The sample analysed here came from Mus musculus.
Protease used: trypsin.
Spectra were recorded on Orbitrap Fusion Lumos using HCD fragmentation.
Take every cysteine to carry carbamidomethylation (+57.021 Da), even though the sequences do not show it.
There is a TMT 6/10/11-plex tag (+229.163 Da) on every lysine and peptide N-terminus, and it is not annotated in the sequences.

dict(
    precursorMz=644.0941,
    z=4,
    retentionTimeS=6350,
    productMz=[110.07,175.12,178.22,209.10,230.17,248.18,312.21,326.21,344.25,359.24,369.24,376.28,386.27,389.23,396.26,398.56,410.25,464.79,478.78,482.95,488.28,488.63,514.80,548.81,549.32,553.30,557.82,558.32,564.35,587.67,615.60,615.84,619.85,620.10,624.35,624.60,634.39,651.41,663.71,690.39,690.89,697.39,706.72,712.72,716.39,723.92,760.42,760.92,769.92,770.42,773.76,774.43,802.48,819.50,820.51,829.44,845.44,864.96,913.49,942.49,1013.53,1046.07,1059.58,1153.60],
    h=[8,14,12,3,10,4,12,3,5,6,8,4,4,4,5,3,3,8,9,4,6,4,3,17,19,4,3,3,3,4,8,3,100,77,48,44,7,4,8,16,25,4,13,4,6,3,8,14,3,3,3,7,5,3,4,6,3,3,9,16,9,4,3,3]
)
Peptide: RPPAPAHAS(+79.97)PIRAPEVEELAR, high
Modified residues: phosphorylation on S9; Precursor error: -0.2 ppm; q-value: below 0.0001; Precursor neutral mass: 2572.347 Da
Ion assignments: {"Imm-H": 110.07, "y1": 175.12, "intact tag": 230.17, "b4^2": 326.21, "y3": 359.24, "b1": 386.27, "b6^2": 410.25, "b7^2": 478.78, "y4": 488.28, "b9-H3PO4^2": 548.81, "b9-H3PO4^2 13C": 549.32, "b4-NH3": 634.39, "b4": 651.41, "y12^2": 690.39, "y12^2 13C": 690.89, "y6": 716.39, "y14-H3PO4^2": 760.42, "y14-H3PO4^2 13C": 760.92, "b6-NH3": 802.48, "b6": 819.50, "y7": 845.44, "b14^2": 864.96, "y8": 942.49, "y9": 1013.53}